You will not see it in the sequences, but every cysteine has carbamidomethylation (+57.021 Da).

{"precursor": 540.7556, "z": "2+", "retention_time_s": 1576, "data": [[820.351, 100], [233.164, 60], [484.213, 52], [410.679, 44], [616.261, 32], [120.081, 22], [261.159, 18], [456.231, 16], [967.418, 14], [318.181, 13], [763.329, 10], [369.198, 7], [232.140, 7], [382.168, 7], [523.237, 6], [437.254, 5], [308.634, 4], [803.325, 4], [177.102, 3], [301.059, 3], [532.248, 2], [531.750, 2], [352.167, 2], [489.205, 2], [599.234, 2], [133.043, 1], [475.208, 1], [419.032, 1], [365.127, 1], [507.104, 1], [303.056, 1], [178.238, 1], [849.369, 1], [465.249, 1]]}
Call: not identified
Measured neutral mass: 1079.497 Da

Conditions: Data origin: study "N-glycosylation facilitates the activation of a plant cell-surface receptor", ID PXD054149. This sample is of Arabidopsis thaliana origin. The sample: material: seedlings, MIK2-HA gel band; genotype: 35S::MIK2-HA overexpression; time: 2 weeks; medium: 1/2 MS plates; extract: anti-HA immunoprecipitation, in-gel trypsin digest. Proteolytic enzyme: trypsin. Acquisition: HCD on Orbitrap Fusion Lumos.